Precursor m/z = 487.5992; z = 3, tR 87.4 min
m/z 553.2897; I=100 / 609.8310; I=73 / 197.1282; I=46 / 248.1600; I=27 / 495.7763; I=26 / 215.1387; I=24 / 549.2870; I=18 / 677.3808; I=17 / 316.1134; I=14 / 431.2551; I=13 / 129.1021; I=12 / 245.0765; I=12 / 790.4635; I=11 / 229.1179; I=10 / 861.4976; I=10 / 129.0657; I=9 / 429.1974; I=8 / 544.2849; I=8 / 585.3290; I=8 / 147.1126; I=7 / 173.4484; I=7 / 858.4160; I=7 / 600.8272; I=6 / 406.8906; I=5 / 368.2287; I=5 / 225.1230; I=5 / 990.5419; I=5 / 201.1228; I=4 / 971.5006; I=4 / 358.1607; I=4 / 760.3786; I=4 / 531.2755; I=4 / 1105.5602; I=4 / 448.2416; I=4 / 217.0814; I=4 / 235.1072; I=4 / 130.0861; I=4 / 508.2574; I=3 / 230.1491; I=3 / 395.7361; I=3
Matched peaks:
129.1021,y_1-H2O
130.0861,y_1-NH3
147.1126,y_1
201.1228,internal ID-CO
215.1387,a_2
217.0814,internal DE-CO
225.1230,b_2-H2O
229.1179,internal ID
230.1491,y_2-H2O
245.0765,internal DE
248.1600,y_2
316.1134,internal DEA
358.1607,internal IDE
395.7361,y_7^2+
406.8906,y_11^3+
429.1974,internal IDEA
431.2551,y_8^2+
448.2416,y_4
495.7763,y_9^2+
531.2755,y_5-H2O
544.2849,y_10-H2O^2+
549.2870,y_5
553.2897,y_10^2+
600.8272,y_11-H2O^2+
609.8310,y_11^2+
677.3808,y_6
790.4635,y_7
861.4976,y_8
990.5419,y_9
Putative peptide: EIIDEALKTAETK
Reliability: very strong, 99%
Modified residues: none
Calculated monoisotopic mass: 1459.7770 Da
Bonds covered: 10 of 12
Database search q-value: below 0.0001
Order not shown by the fragments: E1-I2, A10-E11

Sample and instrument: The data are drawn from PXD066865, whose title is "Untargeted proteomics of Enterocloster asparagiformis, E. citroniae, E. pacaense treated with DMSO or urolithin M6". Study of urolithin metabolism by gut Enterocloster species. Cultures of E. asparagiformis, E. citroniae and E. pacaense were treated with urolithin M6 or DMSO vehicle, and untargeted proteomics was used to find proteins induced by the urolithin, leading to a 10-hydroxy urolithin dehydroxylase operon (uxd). The sample: material: cell lysate; treatment: vehicle (DMSO); time: 4 h. Peptides were produced with trypsin as the protease. For these measurements the instrument was Orbitrap Fusion.